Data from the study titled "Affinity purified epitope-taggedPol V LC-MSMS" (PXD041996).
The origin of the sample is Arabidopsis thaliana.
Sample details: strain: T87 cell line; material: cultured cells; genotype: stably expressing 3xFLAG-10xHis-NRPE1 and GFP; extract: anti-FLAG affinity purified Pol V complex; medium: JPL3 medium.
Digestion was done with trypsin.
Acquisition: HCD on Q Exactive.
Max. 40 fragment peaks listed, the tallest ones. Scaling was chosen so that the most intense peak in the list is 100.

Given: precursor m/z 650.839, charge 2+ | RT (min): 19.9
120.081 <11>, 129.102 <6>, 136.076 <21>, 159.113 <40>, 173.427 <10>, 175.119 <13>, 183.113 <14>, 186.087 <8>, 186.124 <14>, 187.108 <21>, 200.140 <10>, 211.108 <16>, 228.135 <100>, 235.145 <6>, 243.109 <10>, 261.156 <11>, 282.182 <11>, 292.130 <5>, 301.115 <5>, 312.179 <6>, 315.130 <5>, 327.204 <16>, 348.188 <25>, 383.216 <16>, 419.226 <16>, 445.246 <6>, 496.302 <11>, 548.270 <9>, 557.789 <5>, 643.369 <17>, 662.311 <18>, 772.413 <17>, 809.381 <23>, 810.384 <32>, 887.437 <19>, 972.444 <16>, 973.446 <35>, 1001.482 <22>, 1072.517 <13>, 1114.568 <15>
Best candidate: SVLNDEFIAHR 0.99
Modified residues: none
Molecular formula: C57H89N17O18
Calculated monoisotopic mass: 1299.6571 Da
Cleavage: one end was not made by the enzyme
Order not shown by the fragments: S1-V2
Marked peaks: 120.081 imm F; 159.113 a2; 175.119 y1; 187.108 b2; 282.182 b3-H2O; 312.179 y2; 327.204 int(VLN); 383.216 y3; 496.302 y4; 557.789 y9²⁺; 643.369 y5; 772.413 y6; 887.437 y7; 1001.482 y8; 1114.568 y9